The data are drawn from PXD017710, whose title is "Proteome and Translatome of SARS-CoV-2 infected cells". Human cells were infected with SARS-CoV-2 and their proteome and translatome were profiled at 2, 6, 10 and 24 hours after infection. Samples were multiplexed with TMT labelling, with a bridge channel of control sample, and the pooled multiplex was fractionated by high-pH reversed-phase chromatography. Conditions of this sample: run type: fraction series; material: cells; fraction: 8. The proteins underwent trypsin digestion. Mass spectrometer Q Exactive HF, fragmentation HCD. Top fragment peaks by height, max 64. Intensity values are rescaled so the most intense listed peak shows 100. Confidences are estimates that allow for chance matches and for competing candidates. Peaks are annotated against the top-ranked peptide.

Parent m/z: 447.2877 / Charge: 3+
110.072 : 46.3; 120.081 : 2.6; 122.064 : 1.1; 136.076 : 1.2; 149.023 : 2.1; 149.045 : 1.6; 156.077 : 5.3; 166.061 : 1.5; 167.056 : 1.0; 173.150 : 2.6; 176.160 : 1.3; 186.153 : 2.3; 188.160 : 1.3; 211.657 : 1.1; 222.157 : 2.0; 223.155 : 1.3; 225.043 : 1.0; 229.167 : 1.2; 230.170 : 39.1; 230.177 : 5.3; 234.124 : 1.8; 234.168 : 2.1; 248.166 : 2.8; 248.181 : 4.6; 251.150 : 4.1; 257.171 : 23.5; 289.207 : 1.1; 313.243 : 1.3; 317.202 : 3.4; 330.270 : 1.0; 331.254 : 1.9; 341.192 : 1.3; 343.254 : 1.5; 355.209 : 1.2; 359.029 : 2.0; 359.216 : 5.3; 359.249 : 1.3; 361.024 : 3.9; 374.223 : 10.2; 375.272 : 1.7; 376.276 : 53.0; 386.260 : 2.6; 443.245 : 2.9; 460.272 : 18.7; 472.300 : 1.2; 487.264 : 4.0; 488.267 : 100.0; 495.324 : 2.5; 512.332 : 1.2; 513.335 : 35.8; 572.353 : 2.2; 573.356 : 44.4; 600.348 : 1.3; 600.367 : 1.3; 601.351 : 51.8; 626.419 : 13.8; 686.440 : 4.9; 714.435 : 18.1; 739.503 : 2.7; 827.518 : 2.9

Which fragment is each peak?
H immonium at 110.072; int(LH-CO) at 223.155; tag ion at 230.170; int(LH) at 251.150; y2 2+ at 257.171; a1 at 289.207; b1 at 317.202; y1-NH3 at 359.249; b2 at 374.223; y1 at 376.276; a3 at 460.272; b3 at 488.267; y2-H2O at 495.324; y7 2+ at 512.332; y2 at 513.335; a4 at 573.356; b4 at 601.351; y3 at 626.419; a5 at 686.440; b5 at 714.435; y4 at 739.503; b6 at 827.518

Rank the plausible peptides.
[TMT6plex]-SGNILLHK[TMT6plex] - 0.99

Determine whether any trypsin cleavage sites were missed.
No, none.

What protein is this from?
ATP-dependent RNA helicase DHX30 (DHX30, Q7L2E3), residues 1052 to 1059.